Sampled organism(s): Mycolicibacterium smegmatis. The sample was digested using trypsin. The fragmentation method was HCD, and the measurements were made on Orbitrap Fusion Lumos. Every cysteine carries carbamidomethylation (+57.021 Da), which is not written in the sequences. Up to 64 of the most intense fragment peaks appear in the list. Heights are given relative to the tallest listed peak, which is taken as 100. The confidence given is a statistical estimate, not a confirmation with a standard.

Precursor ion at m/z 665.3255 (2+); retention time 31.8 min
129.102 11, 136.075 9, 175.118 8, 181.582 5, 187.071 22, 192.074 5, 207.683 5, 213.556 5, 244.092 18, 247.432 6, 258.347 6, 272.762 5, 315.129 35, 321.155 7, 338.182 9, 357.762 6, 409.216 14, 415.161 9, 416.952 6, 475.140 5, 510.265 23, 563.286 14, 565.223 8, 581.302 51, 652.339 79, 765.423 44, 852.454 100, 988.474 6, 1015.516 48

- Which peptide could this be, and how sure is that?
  {"ADQYSLAATAYR": "99%"}

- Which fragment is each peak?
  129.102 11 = unknown, 136.075 9 = immonium Y, 175.118 8 = y1, 181.582 5 = unknown, 187.071 22 = b2, 192.074 5 = unknown, 207.683 5 = unknown, 213.556 5 = unknown, 244.092 18 = internal DQ, 247.432 6 = unknown, 258.347 6 = unknown, 272.762 5 = unknown, 315.129 35 = b3, 321.155 7 = y2-NH3, 338.182 9 = y2, 357.762 6 = unknown, 409.216 14 = y3, 415.161 9 = unknown, 416.952 6 = unknown, 475.140 5 = unknown, 510.265 23 = y4, 563.286 14 = y5-H2O, 565.223 8 = b5, 581.302 51 = y5, 652.339 79 = y6, 765.423 44 = y7, 852.454 100 = y8, 988.474 6 = unknown, 1015.516 48 = y9

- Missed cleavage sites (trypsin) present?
  There are none.

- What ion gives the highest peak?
  m/z 852.454 corresponds to y8, i.e. the last 8 residues (SLAATAYR), charge 1+.